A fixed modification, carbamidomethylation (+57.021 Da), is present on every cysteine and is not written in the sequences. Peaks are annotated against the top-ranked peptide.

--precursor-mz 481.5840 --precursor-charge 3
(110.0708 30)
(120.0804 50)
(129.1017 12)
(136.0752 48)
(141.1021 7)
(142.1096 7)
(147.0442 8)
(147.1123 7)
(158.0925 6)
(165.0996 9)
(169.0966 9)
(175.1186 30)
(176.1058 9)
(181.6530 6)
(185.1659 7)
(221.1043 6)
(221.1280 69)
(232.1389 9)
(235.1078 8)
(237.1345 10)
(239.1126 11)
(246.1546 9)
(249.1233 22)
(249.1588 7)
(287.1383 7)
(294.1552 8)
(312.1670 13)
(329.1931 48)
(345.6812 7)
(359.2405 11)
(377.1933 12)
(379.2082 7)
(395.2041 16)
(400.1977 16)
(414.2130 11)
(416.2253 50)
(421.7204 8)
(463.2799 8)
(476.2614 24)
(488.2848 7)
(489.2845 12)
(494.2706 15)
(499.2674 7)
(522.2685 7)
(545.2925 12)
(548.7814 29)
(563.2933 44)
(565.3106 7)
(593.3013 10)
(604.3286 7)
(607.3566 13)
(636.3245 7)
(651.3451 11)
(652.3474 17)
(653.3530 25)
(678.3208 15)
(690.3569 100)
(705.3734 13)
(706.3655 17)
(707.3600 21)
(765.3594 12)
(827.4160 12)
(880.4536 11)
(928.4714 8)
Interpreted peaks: y1 +R = 175.1186 | y2 +G = 232.1389 | y3 +P = 329.1931 | y3 2+ = 165.0996 | y4 +S = 416.2253 | y5 +F = 563.2933 | y6 +D = 678.3208 | y7 +S = 765.3594 | b3 +GVH = 294.1552 | b4 +T = 395.2041 | b5 +V = 494.2706 | b6 +I = 607.3566 | b9 +ASD = 880.4536 | y1-NH3 = 158.0925 | y3-NH3 = 312.1670 | b4-H2O = 377.1933 | b5-H2O = 476.2614 | a2 = 129.1017 | int(HT-H2O) = 221.1043 | int(FS) = 235.1078 | int(VH) = 237.1345 | int(HT) = 239.1126 | imm. H = 110.0708 | imm. F = 120.0804
Likeliest peptide: GVHTVIASDFSPGR (confident)
Mods: none | Elemental formula: C63H99N19O20 | Theoretical neutral mass: 1441.7314 Da | Precursor mass error: -0.8 ppm | Matched intensity: 43% | Protein match: Possible dehydrogenase (Rv3726, O69693) | Residues: 188-201 | Measured neutral mass: 1441.730 Da | Stretches of unproven order: G1-H3
Probable second peptide in the scan: TFVPATHPAFAER, 3+, precursor 481.92. Ions: b2 = 249.1233 | y4 = 522.2685 | y5 = 593.3013 | y6 = 690.3569 | y7 = 827.4160

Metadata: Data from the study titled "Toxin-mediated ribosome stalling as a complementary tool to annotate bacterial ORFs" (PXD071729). Material from Mycobacterium tuberculosis H37Rv was analysed. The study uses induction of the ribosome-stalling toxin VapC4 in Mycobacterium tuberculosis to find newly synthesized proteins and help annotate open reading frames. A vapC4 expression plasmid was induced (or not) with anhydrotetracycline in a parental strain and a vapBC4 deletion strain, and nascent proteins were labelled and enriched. Proteolytic enzyme: trypsin. Recorded on Orbitrap Eclipse.